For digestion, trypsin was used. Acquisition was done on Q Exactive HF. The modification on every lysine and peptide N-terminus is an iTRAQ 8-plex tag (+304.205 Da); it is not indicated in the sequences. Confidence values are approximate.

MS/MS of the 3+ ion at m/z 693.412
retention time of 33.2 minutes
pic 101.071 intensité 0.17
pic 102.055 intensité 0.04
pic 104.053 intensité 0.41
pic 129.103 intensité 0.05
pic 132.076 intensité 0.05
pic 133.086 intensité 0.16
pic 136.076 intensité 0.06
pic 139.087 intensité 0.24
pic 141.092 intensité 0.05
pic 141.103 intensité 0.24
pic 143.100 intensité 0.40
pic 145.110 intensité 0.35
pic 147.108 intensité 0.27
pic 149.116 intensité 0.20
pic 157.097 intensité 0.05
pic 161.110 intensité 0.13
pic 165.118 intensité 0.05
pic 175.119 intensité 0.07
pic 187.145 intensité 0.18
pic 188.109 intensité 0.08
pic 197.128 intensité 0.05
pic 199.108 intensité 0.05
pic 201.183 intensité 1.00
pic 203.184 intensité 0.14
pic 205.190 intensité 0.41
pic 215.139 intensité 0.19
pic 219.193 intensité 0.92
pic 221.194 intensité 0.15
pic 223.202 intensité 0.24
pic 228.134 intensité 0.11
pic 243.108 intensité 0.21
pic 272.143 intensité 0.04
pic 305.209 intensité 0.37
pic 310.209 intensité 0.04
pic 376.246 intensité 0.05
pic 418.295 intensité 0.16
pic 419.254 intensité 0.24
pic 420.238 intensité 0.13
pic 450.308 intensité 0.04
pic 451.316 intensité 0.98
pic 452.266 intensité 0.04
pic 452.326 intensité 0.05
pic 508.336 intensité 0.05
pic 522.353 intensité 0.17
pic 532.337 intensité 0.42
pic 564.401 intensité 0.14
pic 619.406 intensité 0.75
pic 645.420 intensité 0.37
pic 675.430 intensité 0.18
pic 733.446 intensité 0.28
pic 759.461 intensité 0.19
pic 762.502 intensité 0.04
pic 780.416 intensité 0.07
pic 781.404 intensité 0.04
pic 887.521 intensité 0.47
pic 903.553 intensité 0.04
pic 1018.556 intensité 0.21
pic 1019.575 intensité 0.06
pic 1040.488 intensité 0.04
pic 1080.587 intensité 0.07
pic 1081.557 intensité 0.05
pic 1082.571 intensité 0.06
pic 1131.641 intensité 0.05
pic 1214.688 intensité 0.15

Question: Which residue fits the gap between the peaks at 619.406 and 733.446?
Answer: Spacing 114.040 -> asparagine (N), residue mass 114.043.

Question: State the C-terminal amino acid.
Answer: K = lysine.

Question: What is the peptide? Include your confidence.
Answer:
* NLINQMLTINPAK: firm

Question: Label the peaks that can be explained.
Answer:
- 451.316: y(1)
- 619.406: y(3)
- 887.521: b(5)
- 532.337: b(2)
- 104.053: Imm-M
- 645.420: b(3)
- 305.209: tag ion
- 733.446: y(4)
- 419.254: b(1)
- 1018.556: b(6)
- 759.461: b(4)
- 522.353: y(2)
- 101.071: Imm-Q
- 1214.688: b(8)-H2O
- 1131.641: b(7)
- 310.209: y(3)^2+

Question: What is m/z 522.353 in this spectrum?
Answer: The ion y(2) gives the peak at m/z 522.353; it corresponds to the last 2 residues (AK), charge 1+.

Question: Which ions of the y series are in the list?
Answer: y1, y2, y3 and y4.

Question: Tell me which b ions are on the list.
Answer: b1, b2, b3, b4, b5, b6 and b7.